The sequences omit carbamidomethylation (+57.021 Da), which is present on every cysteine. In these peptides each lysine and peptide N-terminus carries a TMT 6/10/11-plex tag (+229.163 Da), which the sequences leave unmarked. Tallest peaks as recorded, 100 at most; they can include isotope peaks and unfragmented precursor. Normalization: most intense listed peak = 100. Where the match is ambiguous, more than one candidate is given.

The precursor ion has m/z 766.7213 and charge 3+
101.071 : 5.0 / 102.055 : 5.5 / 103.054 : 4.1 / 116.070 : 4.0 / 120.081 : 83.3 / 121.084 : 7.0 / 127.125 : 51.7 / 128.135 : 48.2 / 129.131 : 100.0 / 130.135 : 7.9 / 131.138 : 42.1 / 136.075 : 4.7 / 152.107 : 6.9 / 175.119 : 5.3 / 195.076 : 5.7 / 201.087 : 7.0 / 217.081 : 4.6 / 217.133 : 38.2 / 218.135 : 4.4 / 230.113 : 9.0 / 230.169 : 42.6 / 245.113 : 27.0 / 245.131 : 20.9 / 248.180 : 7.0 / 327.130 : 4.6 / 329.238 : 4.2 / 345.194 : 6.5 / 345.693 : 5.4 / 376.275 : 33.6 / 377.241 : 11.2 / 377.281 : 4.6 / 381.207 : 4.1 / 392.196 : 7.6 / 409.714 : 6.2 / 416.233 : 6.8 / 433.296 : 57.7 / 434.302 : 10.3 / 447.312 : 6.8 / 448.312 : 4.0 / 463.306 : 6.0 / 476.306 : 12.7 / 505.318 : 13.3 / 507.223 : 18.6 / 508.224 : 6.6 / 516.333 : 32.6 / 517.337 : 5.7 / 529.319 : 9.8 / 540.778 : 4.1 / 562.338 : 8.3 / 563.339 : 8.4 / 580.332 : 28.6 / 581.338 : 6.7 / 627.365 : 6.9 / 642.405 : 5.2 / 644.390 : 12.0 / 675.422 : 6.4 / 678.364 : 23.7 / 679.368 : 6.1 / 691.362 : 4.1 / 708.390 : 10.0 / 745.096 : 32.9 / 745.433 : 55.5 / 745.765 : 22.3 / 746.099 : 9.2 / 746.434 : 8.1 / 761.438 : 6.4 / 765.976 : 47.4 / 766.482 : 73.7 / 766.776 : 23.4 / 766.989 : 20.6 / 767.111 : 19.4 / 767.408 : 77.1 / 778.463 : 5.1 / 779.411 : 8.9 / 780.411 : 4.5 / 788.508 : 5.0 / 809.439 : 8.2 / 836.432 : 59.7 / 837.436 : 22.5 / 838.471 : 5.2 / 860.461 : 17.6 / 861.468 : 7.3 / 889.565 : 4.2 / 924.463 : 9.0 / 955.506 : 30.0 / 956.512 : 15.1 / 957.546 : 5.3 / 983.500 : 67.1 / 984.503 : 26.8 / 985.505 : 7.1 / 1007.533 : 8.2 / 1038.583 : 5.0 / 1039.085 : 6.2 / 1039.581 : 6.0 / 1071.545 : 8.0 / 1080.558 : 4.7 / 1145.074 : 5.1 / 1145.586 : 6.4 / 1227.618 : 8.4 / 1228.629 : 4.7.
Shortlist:
  FVSDTGFPFFDTQM[+15.9949]GK (99%)
Calculated monoisotopic mass: 2297.1444 Da
Error: -1.0 ppm
Bond coverage: 15 of 15
Marked peaks:
101.071: imm Q
120.081: imm F
121.084: imm F isotope
127.125: tag reporter
128.135: tag reporter
129.131: tag reporter
130.135: tag reporter
131.138: tag reporter
217.081: internal DT
230.113: internal TQ
230.169: whole tag
376.275: y1
377.241: b1
377.281: y1 isotope
392.196: internal FPF
433.296: y2
434.302: y2 isotope
476.306: b2
507.223: internal PFFD
508.224: internal PFFD isotope
516.333: y3-CH4SO
517.337: y3-CH4SO isotope
563.339: b3
580.332: y3
581.338: y3 isotope
644.390: y4-CH4SO
678.364: b4
679.368: b4 isotope
691.362: y4-NH3
708.390: y4
779.411: b5
780.411: b5 isotope
809.439: y5
836.432: b6
837.436: b6 isotope
860.461: y6-CH4SO
861.468: y6-CH4SO isotope
924.463: y6
955.506: a7
956.512: a7 isotope
983.500: b7
984.503: b7 isotope
985.505: b7 2nd isotope
1007.533: y7-CH4SO
1080.558: b8
1227.618: b9
1228.629: b9 isotope
Probable second peptide in the scan: DALLTLLGEK (2+), giving b2 416.233, y2 505.318, b3 529.319, y3 562.338, b4 642.405, y4 675.422, y5 788.508

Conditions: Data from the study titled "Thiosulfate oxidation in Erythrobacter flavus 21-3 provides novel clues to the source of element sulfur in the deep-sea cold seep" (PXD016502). The sample was obtained from Qipengyuania flava. Conditions of this sample: strain: 21-3; genome: CP032228; material: cells; genotype: wild type; medium: 2216E marine broth in artificial seawater. Digestion protease: trypsin. Note that the data were acquired on Q Exactive Plus with HCD fragmentation.